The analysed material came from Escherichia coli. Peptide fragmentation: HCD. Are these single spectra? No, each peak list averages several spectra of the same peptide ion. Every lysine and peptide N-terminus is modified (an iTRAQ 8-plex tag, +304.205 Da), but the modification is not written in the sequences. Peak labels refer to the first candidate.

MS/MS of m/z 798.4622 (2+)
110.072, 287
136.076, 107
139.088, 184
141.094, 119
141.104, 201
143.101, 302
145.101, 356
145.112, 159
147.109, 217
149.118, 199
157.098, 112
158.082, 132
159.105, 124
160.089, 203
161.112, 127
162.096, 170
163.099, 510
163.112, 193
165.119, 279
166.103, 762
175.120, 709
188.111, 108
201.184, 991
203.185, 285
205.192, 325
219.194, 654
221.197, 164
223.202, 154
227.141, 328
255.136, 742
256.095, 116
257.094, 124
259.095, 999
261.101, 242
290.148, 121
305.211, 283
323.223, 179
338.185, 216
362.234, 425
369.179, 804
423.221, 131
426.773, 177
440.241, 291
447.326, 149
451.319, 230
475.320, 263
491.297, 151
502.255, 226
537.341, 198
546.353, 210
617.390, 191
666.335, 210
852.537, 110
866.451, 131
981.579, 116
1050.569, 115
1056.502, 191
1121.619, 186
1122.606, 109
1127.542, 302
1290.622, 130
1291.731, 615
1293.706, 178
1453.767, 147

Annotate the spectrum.
175.120 y1 +R; 440.241 y3 +HQ; 666.335 y5 +PE; 866.451 y7 +SL; 1050.569 y9 +AL; 1121.619 y10 +A; 362.234 b1 +G; 475.320 b2 +L; 546.353 b3 +A; 617.390 b4 +A; 423.221 y3-NH3; 447.326 a2; 110.072 immonium H; 305.211 cleaved tag; 1122.606 y10 iso1

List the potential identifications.
GLAALSLPEHQR
Confidence in the match: 99%

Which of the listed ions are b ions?
b1, b2, b3 and b4.

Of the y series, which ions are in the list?
y1, y3, y5, y7, y9 and y10.

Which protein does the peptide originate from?
Zinc chaperone YeiR (yeiR, P33030), residues 216 to 227.